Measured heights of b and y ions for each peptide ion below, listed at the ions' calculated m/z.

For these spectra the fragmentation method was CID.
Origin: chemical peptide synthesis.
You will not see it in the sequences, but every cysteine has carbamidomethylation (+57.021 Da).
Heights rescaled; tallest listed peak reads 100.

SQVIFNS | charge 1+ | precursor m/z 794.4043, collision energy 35
```text
#1 315.166: 42.0 "b3"
#2 367.161: 10.0 "y3"
#3 428.250: 64.0 "b4"
#4 480.245: 34.0 "y4"
#5 575.319: 100.0 "b5"
#6 579.314: 25.0 "y5"
#7 689.362: 79.0 "b6"
```

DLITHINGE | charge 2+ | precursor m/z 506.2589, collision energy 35
```text
#1 148.060: 6.0 "y1"
#2 205.082: 42.0 "y2"
#3 229.118: 89.0 "b2"
#4 285.138: 1.0 "y5²⁺"
#5 319.125: 15.0 "y3"
#6 342.202: 42.0 "b3"
#7 347.200: 2.0 "b6²⁺"
#8 392.203: 25.0 "y7²⁺"
#9 404.222: 1.0 "b7²⁺"
#10 432.209: 13.0 "y4"
#11 432.732: 7.0 "b8²⁺"
#12 443.250: 13.0 "b4"
#13 448.745: 6.0 "y8²⁺"
#14 569.268: 12.0 "y5"
#15 580.309: 12.0 "b5"
#16 670.315: 96.0 "y6"
#17 693.393: 22.0 "b6"
#18 783.400: 100.0 "y7"
#19 807.436: 71.0 "b7"
#20 864.457: 31.0 "b8"
```

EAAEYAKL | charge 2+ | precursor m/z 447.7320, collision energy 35
```text
#1 132.102: 9.0 "y1"
#2 201.087: 27.0 "b2"
#3 260.197: 40.0 "y2"
#4 312.174: 2.0 "y5²⁺"
#5 331.234: 44.0 "y3"
#6 347.692: 13.0 "y6²⁺"
#7 382.185: 5.0 "b7²⁺"
#8 383.211: 58.0 "y7²⁺"
#9 401.167: 4.0 "b4"
#10 494.297: 100.0 "y4"
#11 623.340: 12.0 "y5"
#12 635.267: 3.0 "b6"
#13 694.377: 10.0 "y6"
#14 763.362: 6.0 "b7"
```

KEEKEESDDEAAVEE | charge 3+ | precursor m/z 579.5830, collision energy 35
```text
#1 277.103: 11.8 "y2"
#2 376.171: 4.3 "y3"
#3 447.209: 1.1 "y4"
#4 488.217: 11.8 "b8²⁺"
#5 610.252: 1.1 "b10²⁺"
#6 645.770: 4.3 "b11²⁺"
#7 681.289: 22.6 "b12²⁺"
#8 730.823: 100.0 "b13²⁺"
#9 795.344: 95.7 "b14²⁺"
```

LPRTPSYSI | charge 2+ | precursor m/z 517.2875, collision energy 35
```text
#1 211.144: 2.0 "b2"
#2 219.134: 45.0 "y2"
#3 367.245: 4.0 "b3"
#4 382.197: 7.0 "y3"
#5 408.224: 11.0 "b7²⁺"
#6 451.740: 89.0 "b8²⁺"
#7 460.745: 40.0 "y8²⁺"
#8 468.293: 12.0 "b4"
#9 469.229: 3.0 "y4"
#10 566.282: 10.0 "y5"
#11 652.378: 16.0 "b6"
#12 667.330: 4.0 "y6"
#13 815.441: 100.0 "b7"
#14 823.431: 9.0 "y7"
#15 902.473: 36.0 "b8"
#16 920.484: 10.0 "y8"
```

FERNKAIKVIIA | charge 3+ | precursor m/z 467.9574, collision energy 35
```text
#1 203.139: 5.0 "y2"
#2 277.118: 1.0 "b2"
#3 338.182: 11.0 "b5²⁺"
#4 373.701: 8.0 "b6²⁺"
#5 415.292: 4.0 "y4"
#6 430.243: 100.0 "b7²⁺"
#7 433.219: 2.0 "b3"
#8 494.290: 2.0 "b8²⁺"
#9 543.386: 12.0 "y5"
#10 547.262: 2.0 "b4"
#11 563.377: 3.0 "y10²⁺"
#12 600.367: 40.0 "b10²⁺"
#13 627.898: 1.0 "y11²⁺"
#14 656.471: 52.0 "y6"
#15 675.357: 6.0 "b5"
#16 727.508: 5.0 "y7"
#17 859.478: 2.0 "b7"
```

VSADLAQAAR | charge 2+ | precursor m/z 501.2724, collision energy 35
```text
#1 175.119: 10.0 "y1"
#2 187.108: 16.0 "b2"
#3 246.156: 19.0 "y2"
#4 258.145: 2.0 "b3"
#5 315.190: 2.0 "y6²⁺"
#6 317.193: 30.0 "y3"
#7 373.172: 17.0 "b4"
#8 408.222: 15.0 "y8²⁺"
#9 445.252: 51.0 "y4"
#10 451.738: 10.0 "y9²⁺"
#11 486.256: 33.0 "b5"
#12 516.289: 100.0 "y5"
#13 557.293: 21.0 "b6"
#14 629.373: 33.0 "y6"
#15 685.352: 14.0 "b7"
#16 744.400: 35.0 "y7"
#17 756.389: 14.0 "b8"
#18 815.437: 69.0 "y8"
#19 827.426: 14.0 "b9"
#20 902.469: 20.0 "y9"
```

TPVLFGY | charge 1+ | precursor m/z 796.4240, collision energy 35
```text
#1 298.176: 13.0 "b3"
#2 386.171: 6.0 "y3"
#3 411.260: 29.0 "b4"
#4 499.255: 16.0 "y4"
#5 558.329: 47.0 "b5"
#6 598.324: 4.0 "y5"
#7 615.350: 100.0 "b6"
#8 695.376: 5.0 "y6"
```

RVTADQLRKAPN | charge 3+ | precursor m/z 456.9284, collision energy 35
```text
#1 214.634: 2.0 "b4²⁺"
#2 230.114: 24.0 "y2"
#3 256.177: 2.0 "b2"
#4 272.148: 4.0 "b5²⁺"
#5 301.151: 5.0 "y3"
#6 336.177: 3.0 "b6²⁺"
#7 349.719: 4.0 "y6²⁺"
#8 357.224: 6.0 "b3"
#9 392.719: 4.0 "b7²⁺"
#10 413.748: 64.0 "y7²⁺"
#11 429.246: 16.0 "y4"
#12 470.770: 9.0 "b8²⁺"
#13 471.262: 8.0 "y8²⁺"
#14 534.817: 28.0 "b9²⁺"
#15 543.289: 100.0 "b5"
#16 557.304: 9.0 "y10²⁺"
#17 570.336: 64.0 "b10²⁺"
#18 585.347: 8.0 "y5"
#19 606.838: 9.0 "y11²⁺"
#20 618.862: 12.0 "b11²⁺"
#21 671.347: 13.0 "b6"
#22 698.431: 2.0 "y6"
#23 784.431: 2.0 "b7"
```

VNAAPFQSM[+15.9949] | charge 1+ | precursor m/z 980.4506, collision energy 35
```text
#1 381.144: 3.0 "y3"
#2 600.314: 2.0 "b6"
#3 625.265: 100.0 "y5"
#4 696.302: 14.0 "y6"
#5 728.373: 11.0 "b7"
#6 767.339: 8.0 "y7"
#7 815.405: 8.0 "b8"
```

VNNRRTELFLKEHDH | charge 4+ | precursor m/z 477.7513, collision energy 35
```text
#1 156.077: 6.0 "y1"
#2 260.133: 6.0 "y6³⁺"
#3 271.104: 4.0 "y2"
#4 320.686: 2.0 "b5²⁺"
#5 333.154: 2.0 "y5²⁺"
#6 389.696: 5.0 "y6²⁺"
#7 408.163: 5.0 "y3"
#8 435.731: 5.0 "b7²⁺"
#9 457.933: 2.0 "b11³⁺"
#10 463.230: 2.0 "y7²⁺"
#11 492.273: 9.0 "b8²⁺"
#12 500.948: 18.0 "b12³⁺"
#13 537.205: 10.0 "y4"
#14 546.634: 29.0 "b13³⁺"
#15 565.807: 27.0 "b9²⁺"
#16 584.976: 100.0 "b14³⁺"
#17 622.349: 31.0 "b10²⁺"
#18 634.817: 1.0 "y10²⁺"
#19 665.300: 4.0 "y5"
#20 686.396: 26.0 "b11²⁺"
#21 750.918: 2.0 "b12²⁺"
```